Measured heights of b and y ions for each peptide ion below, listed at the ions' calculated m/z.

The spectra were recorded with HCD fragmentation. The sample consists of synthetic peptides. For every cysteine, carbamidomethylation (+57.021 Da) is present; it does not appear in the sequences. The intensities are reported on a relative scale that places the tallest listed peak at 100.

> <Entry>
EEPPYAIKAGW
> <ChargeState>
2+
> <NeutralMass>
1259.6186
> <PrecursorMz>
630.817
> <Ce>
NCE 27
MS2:
205.097=4.0% (y1)|259.092=4.0% (b2)|262.119=1.0% (y2)|333.156=1.0% (y3)|453.248=6.0% (y8++)|
461.251=3.0% (y4)|501.774=100.0% (y9++)|574.335=2.0% (y5)|645.372=3.0% (y6)|808.435=2.0% (y7)|
905.488=7.0% (y8)|1002.541=6.0% (y9)|1056.536=2.0% (b10)

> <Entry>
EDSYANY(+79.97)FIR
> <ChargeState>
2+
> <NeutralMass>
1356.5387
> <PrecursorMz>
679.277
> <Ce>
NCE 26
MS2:
175.119=15.0% (y1)|245.077=11.0% (b2)|288.203=6.0% (y2)|332.109=12.0% (b3)|396.676=2.0% (y5++)|
432.194=7.0% (y6++)|435.271=14.0% (y3)|495.172=3.0% (b4)|513.726=15.0% (y7++)|557.242=10.0% (y8++)|
566.209=2.0% (b5)|678.301=22.0% (y4)|792.344=66.0% (y5)|863.381=100.0% (y6)|1026.444=18.0% (y7)|
1113.476=18.0% (y8)|1228.503=2.0% (y9)

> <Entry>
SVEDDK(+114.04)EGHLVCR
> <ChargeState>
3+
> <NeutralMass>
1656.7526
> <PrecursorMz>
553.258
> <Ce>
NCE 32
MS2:
175.119=8.0% (y1)|187.108=33.0% (b2)|316.150=2.0% (b3)|335.150=23.0% (y2)|342.684=3.0% (y5++)|
371.195=4.0% (y6++)|434.218=28.0% (y3)|435.716=4.0% (y7++)|547.302=28.0% (y4)|556.785=21.0% (y8++)|
614.299=27.0% (y9++)|671.812=45.0% (y10++)|684.361=14.0% (y5)|736.333=100.0% (y11++)|741.382=45.0% (y6)|
785.868=3.0% (y12++)|870.425=26.0% (y7)|1112.563=2.0% (y8)